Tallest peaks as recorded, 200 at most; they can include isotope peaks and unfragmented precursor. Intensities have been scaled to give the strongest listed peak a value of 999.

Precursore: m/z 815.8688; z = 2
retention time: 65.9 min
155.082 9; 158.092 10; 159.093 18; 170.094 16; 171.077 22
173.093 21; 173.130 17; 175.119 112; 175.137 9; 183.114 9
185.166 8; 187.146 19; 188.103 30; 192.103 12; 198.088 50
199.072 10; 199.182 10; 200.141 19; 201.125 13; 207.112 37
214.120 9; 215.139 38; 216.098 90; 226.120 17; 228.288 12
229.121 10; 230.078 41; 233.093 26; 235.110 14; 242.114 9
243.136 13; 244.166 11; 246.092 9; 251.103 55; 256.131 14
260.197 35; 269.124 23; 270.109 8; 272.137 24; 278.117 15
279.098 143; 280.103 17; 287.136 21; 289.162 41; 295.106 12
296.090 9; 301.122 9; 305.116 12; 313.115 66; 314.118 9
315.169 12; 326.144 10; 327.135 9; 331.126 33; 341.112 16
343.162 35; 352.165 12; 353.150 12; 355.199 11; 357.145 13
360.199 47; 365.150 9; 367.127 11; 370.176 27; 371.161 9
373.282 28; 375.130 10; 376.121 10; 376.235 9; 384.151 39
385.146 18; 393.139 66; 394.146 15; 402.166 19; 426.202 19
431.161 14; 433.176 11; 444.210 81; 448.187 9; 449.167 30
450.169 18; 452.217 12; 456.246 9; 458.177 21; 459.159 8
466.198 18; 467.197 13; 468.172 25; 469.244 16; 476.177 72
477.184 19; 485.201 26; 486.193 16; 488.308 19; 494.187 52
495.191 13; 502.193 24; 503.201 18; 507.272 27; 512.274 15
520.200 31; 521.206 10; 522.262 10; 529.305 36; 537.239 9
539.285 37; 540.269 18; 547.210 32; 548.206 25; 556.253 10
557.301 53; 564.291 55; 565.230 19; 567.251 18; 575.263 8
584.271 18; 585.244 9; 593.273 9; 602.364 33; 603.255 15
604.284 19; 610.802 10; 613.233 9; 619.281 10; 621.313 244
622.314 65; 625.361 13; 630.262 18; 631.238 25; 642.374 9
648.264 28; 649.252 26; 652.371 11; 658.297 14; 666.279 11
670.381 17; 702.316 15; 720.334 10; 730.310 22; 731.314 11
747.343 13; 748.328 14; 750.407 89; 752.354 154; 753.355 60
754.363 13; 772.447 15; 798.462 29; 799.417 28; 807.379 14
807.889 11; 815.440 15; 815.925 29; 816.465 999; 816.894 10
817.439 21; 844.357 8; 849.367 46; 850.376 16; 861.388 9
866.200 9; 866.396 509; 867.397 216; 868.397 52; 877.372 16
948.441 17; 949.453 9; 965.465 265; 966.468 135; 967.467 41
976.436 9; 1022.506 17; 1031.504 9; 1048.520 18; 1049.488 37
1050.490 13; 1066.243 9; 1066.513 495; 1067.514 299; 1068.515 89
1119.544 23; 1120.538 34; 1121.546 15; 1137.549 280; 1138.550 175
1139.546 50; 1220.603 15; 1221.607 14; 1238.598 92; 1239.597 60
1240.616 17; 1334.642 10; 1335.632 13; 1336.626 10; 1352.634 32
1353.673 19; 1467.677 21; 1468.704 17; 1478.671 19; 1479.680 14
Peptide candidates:
1. YDNTATVNMGGFANR (confidence 99%)
Modifications: none; Calculated monoisotopic mass: 1629.7206 Da; Error: +1.5 ppm; Explained intensity: 62%; Cleavages seen: 14 of 14; Neutral mass: 1629.723 Da; Order not fixed by the main ion series: none
Annotation: y1 at 175.119, y2 at 289.162, y3 at 360.199, y4 at 507.272, y5 at 564.291, y6 at 621.313, y7 at 752.354, y8 at 866.396, y9 at 965.465, y10 at 1066.513, y11 at 1137.549, y12 at 1238.598, y13 at 1352.634, y14 at 1467.677, b2 at 279.098, b3 at 393.139, b4 at 494.187, b5 at 565.230, b6 at 666.279, y1-NH3 at 158.092, y2-NH3 at 272.137, y6-NH3 at 604.284, y8-NH3 at 849.367, y9-NH3 at 948.441, y10-NH3 at 1049.488, y11-H2O at 1119.544, y11-NH3 at 1120.538, y12-H2O at 1220.603, y12-H2O^2 at 610.802, y13-H2O at 1334.642, y13-NH3 at 1335.632, b3-H2O at 375.130, b4-H2O at 476.177, b5-H2O at 547.210, b5-NH3 at 548.206, b6-H2O at 648.264, b6-NH3 at 649.252, b7-H2O at 747.343, b8-H2O at 861.388, a2 at 251.103, a3 at 365.150, a4 at 466.198, int. TA-H2O at 155.082, int. TA at 173.093, int. TV-CO at 173.130, int. TV-H2O at 183.114, int. NT-CO at 188.103, int. NT-H2O at 198.088, int. TV at 201.125, int. VN at 214.120, int. NT at 216.098, int. DN at 230.078, int. NM at 246.092, int. NTA-H2O at 269.124, int. NTA at 287.136, int. DNT-H2O at 313.115, int. TVN at 315.169, int. DNT at 331.126, int. DNTA at 402.166, b2 M+1 at 280.103, int. DNT-H2O M+1 at 314.118, b3 M+1 at 394.146, b4-H2O M+1 at 477.184, b4 M+1 at 495.191, y6 M+1 at 622.314, y7 M+1 at 753.355, y7 M+2 at 754.363, y8-NH3 M+1 at 850.376, y8 M+1 at 867.397, y8 M+2 at 868.397, y9 M+1 at 966.468, y9 M+2 at 967.467, y10-NH3 M+1 at 1050.490, y10 M+1 at 1067.514, y10 M+2 at 1068.515, y11-NH3 M+1 at 1121.546, y11 M+1 at 1138.550, y11 M+2 at 1139.546, y12-H2O M+1 at 1221.607, y12 M+1 at 1239.597, y13-NH3 M+1 at 1336.626

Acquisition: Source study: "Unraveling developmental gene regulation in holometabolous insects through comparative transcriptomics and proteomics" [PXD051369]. The sample is from Bombyx mori. Sample conditions: material: whole animal; time: pupa, day 3 post-pupation; stage: pupa. Protease used: trypsin. For these measurements the instrument was Orbitrap Exploris 480 and fragmentation was done by HCD.